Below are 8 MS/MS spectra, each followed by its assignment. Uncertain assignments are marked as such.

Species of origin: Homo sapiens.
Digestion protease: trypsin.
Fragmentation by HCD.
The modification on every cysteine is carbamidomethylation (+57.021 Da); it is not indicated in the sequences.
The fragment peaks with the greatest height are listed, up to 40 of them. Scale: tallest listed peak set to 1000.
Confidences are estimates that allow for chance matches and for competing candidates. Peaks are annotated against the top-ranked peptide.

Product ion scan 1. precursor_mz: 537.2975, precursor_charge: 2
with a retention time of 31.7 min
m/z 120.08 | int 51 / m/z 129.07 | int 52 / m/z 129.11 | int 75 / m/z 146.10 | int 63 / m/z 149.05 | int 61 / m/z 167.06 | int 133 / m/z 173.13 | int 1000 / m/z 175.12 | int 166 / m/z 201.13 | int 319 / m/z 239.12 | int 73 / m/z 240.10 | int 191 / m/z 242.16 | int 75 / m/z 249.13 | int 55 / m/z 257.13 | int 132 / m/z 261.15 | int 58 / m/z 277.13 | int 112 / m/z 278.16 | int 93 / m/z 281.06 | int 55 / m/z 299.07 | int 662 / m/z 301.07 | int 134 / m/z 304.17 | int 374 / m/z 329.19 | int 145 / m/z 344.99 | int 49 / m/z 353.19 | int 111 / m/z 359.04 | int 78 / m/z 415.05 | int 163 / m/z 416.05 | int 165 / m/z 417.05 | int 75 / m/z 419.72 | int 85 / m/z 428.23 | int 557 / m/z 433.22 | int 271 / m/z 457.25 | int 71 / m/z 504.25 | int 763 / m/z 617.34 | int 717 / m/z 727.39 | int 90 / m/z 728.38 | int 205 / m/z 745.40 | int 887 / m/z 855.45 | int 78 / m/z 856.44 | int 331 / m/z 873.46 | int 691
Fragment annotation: nothing assigned
Possible peptides:
#1 EAKKLAQ[Deamidated]ER - possible
#2 EAKKLAQER as its M+1 isotope - unlikely
#3 TVQKFWHK - unlikely

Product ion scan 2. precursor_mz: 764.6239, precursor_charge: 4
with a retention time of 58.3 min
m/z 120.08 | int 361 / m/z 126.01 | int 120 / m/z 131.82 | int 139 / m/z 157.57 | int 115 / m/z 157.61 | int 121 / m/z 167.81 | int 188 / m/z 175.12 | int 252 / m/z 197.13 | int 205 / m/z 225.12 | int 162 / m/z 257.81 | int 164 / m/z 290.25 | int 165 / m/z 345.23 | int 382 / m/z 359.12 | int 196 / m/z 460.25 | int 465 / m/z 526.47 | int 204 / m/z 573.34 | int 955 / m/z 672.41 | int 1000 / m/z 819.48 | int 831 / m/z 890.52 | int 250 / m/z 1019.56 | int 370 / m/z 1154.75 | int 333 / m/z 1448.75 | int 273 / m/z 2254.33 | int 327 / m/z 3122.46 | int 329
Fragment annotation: 175.12 [y_1], 345.23 [y_3], 460.25 [y_4], 573.34 [y_5], 672.41 [y_6], 819.48 [y_7], 890.52 [y_8], 1019.56 [y_9], 225.12 [b_2-H2O], 359.12 [int(GADD)], 120.08 [immonium F]
Possible peptides:
#1 EISFDTM[Oxidation]QQELQIGADDVEAFVIDAVR - probable
Precursor mass error: +5.7 ppm; Share of listed intensity explained: 66%; Protein match: Eukaryotic translation initiation factor 3 subunit M (EIF3M, Q7L2H7); Species: Homo sapiens

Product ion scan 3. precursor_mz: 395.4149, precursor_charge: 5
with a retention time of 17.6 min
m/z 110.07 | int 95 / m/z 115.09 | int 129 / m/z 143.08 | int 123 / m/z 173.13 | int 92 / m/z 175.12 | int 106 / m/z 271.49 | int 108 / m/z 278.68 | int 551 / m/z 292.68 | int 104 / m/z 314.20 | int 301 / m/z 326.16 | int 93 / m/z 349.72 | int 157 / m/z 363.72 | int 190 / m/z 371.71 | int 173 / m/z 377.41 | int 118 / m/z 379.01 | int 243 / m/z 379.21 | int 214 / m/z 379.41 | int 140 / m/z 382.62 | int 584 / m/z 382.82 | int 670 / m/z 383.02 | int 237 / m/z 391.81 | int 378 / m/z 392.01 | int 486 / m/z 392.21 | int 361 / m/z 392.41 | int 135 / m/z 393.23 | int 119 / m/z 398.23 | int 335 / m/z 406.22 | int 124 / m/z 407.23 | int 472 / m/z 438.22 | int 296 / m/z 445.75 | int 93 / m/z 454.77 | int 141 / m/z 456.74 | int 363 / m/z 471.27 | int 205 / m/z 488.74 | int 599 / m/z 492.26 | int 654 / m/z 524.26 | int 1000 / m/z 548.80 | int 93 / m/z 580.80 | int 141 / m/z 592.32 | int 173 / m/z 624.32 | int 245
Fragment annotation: 175.12 [y_1], 438.22 [y_6(2+)], 488.74 [y_7(2+)], 326.16 [y_7(3+)], 524.26 [y_8(2+)], 580.80 [y_9(2+)], 624.32 [y_10(2+)], 471.27 [b_4], 292.68 [b_5(2+)], 363.72 [b_7(2+)], 407.23 [b_8(2+)], 406.22 [y_6-CH4SO(2+)], 456.74 [y_7-CH4SO(2+)], 492.26 [y_8-CH4SO(2+)], 548.80 [y_9-CH4SO(2+)], 592.32 [y_10-CH4SO(2+)], 398.23 [b_8-H2O(2+)], 454.77 [b_9-H2O(2+)], 382.62 [parent-CH4SO(5+)], 391.81 [parent-H2O(5+)], 392.01 [parent-NH3(5+)], 115.09 [int(AA-CO)], 143.08 [int(AA)], 110.07 [immonium H], 382.82 [parent-CH4SO(5+) iso1], 383.02 [parent-CH4SO(5+) iso2], 392.21 [parent-NH3(5+) iso1], 392.41 [parent-NH3(5+) iso2]
Possible peptides:
#1 RKGEIAASIATHM[Oxidation]RPYR - confident
Precursor mass error: -2.2 ppm; Share of listed intensity explained: 79%; Protein match: Protein SCO1 homolog, mitochondrial (SCO1, O75880); Species: Homo sapiens

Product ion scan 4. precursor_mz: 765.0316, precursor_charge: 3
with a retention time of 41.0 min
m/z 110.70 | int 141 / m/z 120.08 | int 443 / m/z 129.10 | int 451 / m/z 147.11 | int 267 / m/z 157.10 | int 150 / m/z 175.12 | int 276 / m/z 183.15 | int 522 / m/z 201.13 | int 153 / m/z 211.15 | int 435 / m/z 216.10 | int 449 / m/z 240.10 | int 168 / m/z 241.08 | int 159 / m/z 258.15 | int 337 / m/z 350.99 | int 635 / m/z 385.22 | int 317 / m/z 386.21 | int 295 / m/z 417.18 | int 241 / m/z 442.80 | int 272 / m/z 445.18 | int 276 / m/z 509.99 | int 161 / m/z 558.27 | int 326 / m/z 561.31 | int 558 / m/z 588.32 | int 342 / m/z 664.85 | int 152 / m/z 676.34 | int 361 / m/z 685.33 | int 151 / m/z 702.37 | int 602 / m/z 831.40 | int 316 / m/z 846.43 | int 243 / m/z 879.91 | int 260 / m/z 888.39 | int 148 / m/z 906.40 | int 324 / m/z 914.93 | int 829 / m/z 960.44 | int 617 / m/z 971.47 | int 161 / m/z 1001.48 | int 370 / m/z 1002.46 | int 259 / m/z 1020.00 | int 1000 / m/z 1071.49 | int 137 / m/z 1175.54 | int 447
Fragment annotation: 147.11 [y_1], 588.32 [y_5], 702.37 [y_6], 831.40 [y_7], 960.44 [y_8], 1175.54 [y_10], 676.34 [b_6], 906.40 [b_8], 129.10 [y_1-H2O], 258.15 [y_2-NH3], 385.22 [y_3-H2O], 386.21 [y_3-NH3], 685.33 [y_6-NH3], 1071.49 [y_9-NH3], 240.10 [b_2-H2O], 241.08 [b_2-NH3], 445.18 [b_4-NH3], 558.27 [b_5-NH3], 888.39 [b_8-H2O], 1001.48 [b_9-H2O], 1002.46 [b_9-NH3], 216.10 [int(SQ)], 120.08 [immonium F]
Possible peptides:
#1 QEGFLTDDLVSQEENGQQQK - probable
Precursor mass error: +9.7 ppm; Share of listed intensity explained: 55%; Protein match: DNA polymerase lambda (POLL, Q9UGP5); Species: Homo sapiens

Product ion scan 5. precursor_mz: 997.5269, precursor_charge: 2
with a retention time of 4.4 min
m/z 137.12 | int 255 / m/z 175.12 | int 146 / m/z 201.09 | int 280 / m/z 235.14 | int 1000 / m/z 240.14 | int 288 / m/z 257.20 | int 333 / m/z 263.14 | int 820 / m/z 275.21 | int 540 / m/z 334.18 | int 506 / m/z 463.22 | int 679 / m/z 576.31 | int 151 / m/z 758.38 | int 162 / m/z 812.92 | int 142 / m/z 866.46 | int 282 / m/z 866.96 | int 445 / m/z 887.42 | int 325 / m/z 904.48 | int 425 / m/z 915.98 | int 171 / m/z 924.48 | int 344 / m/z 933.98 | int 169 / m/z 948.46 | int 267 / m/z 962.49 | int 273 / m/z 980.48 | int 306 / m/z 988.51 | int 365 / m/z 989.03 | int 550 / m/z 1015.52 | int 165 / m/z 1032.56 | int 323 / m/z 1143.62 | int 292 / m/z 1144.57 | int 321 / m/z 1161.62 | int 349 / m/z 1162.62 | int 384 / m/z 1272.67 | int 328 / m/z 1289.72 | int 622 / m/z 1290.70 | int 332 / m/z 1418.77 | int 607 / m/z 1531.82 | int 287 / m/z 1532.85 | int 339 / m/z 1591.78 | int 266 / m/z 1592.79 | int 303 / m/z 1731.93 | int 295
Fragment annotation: 275.21 [y_2], 904.48 [y_7], 1032.56 [y_8], 1161.62 [y_9], 1289.72 [y_10], 1418.77 [y_11], 1531.82 [y_12], 1731.93 [y_14], 866.46 [y_14(2+)], 915.98 [y_15(2+)], 263.14 [b_2], 334.18 [b_3], 463.22 [b_4], 576.31 [b_5], 962.49 [b_8], 1591.78 [b_13], 924.48 [b_15(2+)], 257.20 [y_2-H2O], 1143.62 [y_9-H2O], 1272.67 [y_10-NH3], 235.14 [a_2], 988.51 [parent-H2O(2+)], 989.03 [parent-NH3(2+)], 201.09 [int(AE)], 866.96 [y_14(2+) iso1], 1162.62 [y_9 iso1], 1592.79 [b_13 iso1]
Possible peptides:
#1 YVAEIEKEKEENEKKK - confident
Precursor mass error: +1.2 ppm; Share of listed intensity explained: 78%; Protein match: Proteasome subunit alpha type-7 (PSMA7, O14818); Species: Homo sapiens

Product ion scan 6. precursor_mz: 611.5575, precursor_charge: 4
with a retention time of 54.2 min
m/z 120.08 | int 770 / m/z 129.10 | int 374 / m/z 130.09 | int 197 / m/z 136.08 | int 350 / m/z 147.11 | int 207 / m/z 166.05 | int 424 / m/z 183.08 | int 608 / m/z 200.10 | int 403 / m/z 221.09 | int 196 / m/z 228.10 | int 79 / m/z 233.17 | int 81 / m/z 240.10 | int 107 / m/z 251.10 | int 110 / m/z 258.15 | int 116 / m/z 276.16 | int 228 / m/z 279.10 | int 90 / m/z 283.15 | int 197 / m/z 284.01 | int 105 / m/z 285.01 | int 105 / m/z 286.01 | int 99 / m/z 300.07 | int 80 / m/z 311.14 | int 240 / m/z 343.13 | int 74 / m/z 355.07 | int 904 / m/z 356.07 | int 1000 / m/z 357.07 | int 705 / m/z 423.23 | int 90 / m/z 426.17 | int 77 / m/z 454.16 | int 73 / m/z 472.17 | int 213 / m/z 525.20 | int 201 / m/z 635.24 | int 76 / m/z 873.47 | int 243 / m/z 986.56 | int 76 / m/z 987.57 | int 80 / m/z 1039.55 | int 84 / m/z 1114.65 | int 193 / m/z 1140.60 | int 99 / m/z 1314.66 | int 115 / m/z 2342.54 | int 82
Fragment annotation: 147.11 [y_1], 276.16 [y_2], 423.23 [y_3], 873.47 [y_6], 986.56 [y_7], 1114.65 [y_8], 200.10 [b_2], 129.10 [y_1-H2O], 130.09 [y_1-NH3], 258.15 [y_2-H2O], 183.08 [b_2-NH3], 240.10 [b_3-NH3], 426.17 [int(DYF)], 120.08 [immonium F], 136.08 [immonium Y], 987.57 [y_7 iso1]
Possible peptides:
#1 AQGSTDYFLSSGDKIRFFFEK - probable
Precursor mass error: +6.3 ppm; Share of listed intensity explained: 43%; Protein match: Phytanoyl-CoA dioxygenase domain-containing protein 1 (PHYHD1, Q5SRE7); Species: Homo sapiens

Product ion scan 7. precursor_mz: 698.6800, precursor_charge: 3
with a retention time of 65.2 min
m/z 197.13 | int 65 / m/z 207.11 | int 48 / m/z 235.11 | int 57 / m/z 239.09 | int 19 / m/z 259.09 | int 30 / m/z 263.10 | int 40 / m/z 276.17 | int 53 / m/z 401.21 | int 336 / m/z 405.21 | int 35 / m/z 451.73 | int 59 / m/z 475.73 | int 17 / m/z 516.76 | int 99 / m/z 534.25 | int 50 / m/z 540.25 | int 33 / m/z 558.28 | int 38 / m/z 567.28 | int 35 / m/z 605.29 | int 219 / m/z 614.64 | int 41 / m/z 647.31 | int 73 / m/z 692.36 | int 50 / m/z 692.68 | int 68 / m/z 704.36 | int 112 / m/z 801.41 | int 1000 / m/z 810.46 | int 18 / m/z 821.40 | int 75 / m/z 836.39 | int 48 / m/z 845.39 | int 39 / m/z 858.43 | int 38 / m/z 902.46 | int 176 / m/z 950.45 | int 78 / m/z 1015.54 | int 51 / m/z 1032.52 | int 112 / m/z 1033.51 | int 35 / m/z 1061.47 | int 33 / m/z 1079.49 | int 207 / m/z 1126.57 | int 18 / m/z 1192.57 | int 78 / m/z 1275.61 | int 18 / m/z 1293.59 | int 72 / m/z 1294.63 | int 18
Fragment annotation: 276.17 [y_2], 405.21 [y_3], 534.25 [y_4], 605.29 [y_5], 704.36 [y_6], 801.41 [y_7], 401.21 [y_7(2+)], 902.46 [y_8], 451.73 [y_8(2+)], 1015.54 [y_9], 235.11 [b_2], 692.36 [b_6], 821.40 [b_7], 950.45 [b_8], 475.73 [b_8(2+)], 1079.49 [b_9], 540.25 [b_9(2+)], 1192.57 [b_10], 647.31 [b_11(2+)], 1126.57 [y_10-H2O], 1061.47 [b_9-H2O], 1275.61 [b_11-H2O], 207.11 [a_2], 692.68 [parent-H2O(3+)], 197.13 [int(PV)], 259.09 [int(EE)]
Possible peptides:
#1 AYKSELEEQ[Deamidated]LTPVAEETR - confident
Precursor mass error: +0.8 ppm; Share of listed intensity explained: 82%; Protein match: Apolipoprotein E (APOE, P02649); Species: Homo sapiens

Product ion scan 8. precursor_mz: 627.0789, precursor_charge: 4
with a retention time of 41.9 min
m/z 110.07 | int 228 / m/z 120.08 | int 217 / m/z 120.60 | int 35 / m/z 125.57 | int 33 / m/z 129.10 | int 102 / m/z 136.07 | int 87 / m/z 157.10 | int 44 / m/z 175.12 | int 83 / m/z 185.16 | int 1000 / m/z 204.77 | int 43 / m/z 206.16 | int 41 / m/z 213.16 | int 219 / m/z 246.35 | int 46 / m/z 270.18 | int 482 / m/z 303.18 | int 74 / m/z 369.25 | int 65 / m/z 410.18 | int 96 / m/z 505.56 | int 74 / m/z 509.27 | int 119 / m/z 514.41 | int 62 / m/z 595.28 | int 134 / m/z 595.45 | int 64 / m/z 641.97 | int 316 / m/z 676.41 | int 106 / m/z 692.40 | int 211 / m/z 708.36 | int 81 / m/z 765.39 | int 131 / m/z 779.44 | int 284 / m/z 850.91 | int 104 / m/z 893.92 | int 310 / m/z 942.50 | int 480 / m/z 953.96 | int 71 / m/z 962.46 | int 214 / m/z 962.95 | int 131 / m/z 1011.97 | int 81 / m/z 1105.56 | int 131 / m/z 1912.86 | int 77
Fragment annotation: 175.12 [y_1], 303.18 [y_2], 692.40 [y_5], 779.44 [y_6], 942.50 [y_7], 1105.56 [y_8], 893.92 [y_16(2+)], 641.97 [y_17(3+)], 213.16 [b_2], 270.18 [b_3], 369.25 [b_4], 185.16 [a_2], 129.10 [int(VG-CO)], 157.10 [int(VG)], 410.18 [int(HSGQ)], 110.07 [immonium H], 136.07 [immonium Y]
Possible peptides:
#1 LVGVLVHSGQASGGHYYSYIIQR as its M+1 isotope - probable
Share of listed intensity explained: 69%